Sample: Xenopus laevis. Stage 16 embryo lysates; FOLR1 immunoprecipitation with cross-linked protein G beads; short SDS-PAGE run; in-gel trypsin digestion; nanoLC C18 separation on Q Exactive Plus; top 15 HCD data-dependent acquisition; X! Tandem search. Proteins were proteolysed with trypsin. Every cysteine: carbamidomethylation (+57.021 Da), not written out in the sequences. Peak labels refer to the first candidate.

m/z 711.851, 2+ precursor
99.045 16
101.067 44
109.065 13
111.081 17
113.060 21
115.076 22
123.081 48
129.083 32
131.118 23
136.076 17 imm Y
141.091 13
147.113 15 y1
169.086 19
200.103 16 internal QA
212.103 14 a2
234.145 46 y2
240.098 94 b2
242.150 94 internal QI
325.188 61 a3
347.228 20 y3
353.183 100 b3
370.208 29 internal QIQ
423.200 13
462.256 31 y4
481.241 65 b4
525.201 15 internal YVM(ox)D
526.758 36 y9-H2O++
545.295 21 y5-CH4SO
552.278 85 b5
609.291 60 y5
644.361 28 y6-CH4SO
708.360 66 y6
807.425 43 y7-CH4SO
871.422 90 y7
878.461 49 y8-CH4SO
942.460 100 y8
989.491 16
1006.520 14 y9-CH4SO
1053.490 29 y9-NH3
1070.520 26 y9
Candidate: (pyro)-QQIQAYVM(ox)DISK - firm, 99%
Theoretical neutral mass: 1421.6861 Da
Intensity explained: 81%
Backbone bonds with an ion: 10 of 11
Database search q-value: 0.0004
Observed mass: 1421.687 Da
Order not fixed by the main ion series: Q1-Q2